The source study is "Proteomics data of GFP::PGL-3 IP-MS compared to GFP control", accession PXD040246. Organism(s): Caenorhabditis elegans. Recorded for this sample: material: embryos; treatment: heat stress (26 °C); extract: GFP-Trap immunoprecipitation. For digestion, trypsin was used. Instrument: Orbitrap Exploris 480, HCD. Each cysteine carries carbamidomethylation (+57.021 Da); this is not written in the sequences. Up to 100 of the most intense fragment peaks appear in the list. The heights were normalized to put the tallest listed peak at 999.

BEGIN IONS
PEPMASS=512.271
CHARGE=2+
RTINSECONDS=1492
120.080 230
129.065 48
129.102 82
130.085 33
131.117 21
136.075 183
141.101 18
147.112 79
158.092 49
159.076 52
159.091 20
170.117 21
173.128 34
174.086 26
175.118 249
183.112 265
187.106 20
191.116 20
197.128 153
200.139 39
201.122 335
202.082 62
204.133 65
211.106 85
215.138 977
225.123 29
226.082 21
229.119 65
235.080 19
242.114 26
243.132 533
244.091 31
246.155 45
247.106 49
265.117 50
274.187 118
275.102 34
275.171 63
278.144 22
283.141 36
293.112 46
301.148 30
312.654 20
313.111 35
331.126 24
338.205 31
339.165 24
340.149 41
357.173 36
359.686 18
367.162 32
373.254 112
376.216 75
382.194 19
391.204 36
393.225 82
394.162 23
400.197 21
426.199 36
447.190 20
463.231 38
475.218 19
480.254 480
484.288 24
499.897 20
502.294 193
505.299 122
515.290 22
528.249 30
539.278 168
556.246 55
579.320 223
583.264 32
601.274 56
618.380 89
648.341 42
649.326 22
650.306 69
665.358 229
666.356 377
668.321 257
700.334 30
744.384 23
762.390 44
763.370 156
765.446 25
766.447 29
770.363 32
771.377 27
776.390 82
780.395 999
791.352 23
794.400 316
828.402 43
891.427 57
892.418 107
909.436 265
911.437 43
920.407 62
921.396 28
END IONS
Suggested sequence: EIIEYTAGK, probability 99%
Backbone bonds with an ion: 7 of 8
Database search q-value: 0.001
Protein match: Septin and tuftelin-interacting protein 1 homolog (stip-1, Q17784)
Position in protein: 762-770
Residues whose order the peaks leave open: E1-I2
Fragment matches: {"y1+": 147.112, "y2+": 204.133, "y3+": 275.171, "y4+": 376.216, "y5+": 539.278, "y6+": 668.321, "y7++": 391.204, "b2+": 243.132, "y1-H2O+": 129.102, "y1-NH3+": 130.085, "y2-NH3+": 187.106, "y6-H2O+": 650.306, "b2-H2O+": 225.123, "b3-H2O+": 338.205, "a2+": 215.138, "imm(Y)": 136.075}
Apparently also in the isolation window: LENSVSFAR/2 at m/z 511.77, with y1+ 175.118, y2+ 246.155, b3+ 357.173, y4+ 480.254, y5+ 579.320, y6+ 666.356, y7+ 780.395, y8+ 909.436